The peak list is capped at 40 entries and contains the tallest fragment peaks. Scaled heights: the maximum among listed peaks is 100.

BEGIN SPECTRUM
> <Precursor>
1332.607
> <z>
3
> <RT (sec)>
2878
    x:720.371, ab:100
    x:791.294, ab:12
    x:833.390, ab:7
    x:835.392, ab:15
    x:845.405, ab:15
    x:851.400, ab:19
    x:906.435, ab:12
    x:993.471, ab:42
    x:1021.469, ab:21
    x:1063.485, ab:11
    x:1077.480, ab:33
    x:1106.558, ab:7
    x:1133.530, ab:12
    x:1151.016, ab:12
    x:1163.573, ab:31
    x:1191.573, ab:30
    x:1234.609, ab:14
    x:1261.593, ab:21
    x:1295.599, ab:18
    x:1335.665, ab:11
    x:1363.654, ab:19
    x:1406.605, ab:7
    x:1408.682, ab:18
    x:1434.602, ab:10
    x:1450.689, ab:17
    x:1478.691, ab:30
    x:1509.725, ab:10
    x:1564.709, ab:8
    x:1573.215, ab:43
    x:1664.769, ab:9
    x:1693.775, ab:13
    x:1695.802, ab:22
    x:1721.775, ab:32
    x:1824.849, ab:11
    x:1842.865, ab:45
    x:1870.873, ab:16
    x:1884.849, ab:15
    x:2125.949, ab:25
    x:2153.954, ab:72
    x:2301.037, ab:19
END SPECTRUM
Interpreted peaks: 720.37 = y6, 835.39 = y7 +D, 906.44 = y8 +A, 993.47 = y9 +S, 1106.56 = y10 +L, 1163.57 = y11 +G, 1234.61 = y12 +A, 1363.65 = y13 +T(+27.99), 1478.69 = y14 +D, 1664.77 = y15 +W, 1721.78 = y16 +G, 1884.85 = y17 +Y, 2153.95 = y20 +PGD, 1077.48 = y20^2+, 2301.04 = y21 +F, 1151.02 = y21^2+, 1573.22 = y29^2+, 851.40 = b8, 1295.60 = b12, 1408.68 = b13 +L, 1509.73 = b14 +T, 1695.80 = b16 +GE, 1842.87 = b17 +F, 1564.71 = y29-NH3^2+, 833.39 = b8-H2O, 1824.85 = b17-H2O
Suggested sequence: YLGPFSGEPPSYLTGEFPGDYGWDT(+27.99)AGLSADPETFAR (85%); something unlisted (15%)
Calculated mass: 3994.7850 Da | Cleavages seen: 18 of 36 | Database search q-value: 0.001 | Residues the ladder does not order: Y1-E8, P9-Y12, G15-E16, P18-D20, P32-R37

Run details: Organism: Arabidopsis thaliana. The peptides come from proteins digested with trypsin. For these measurements the instrument was Q Exactive.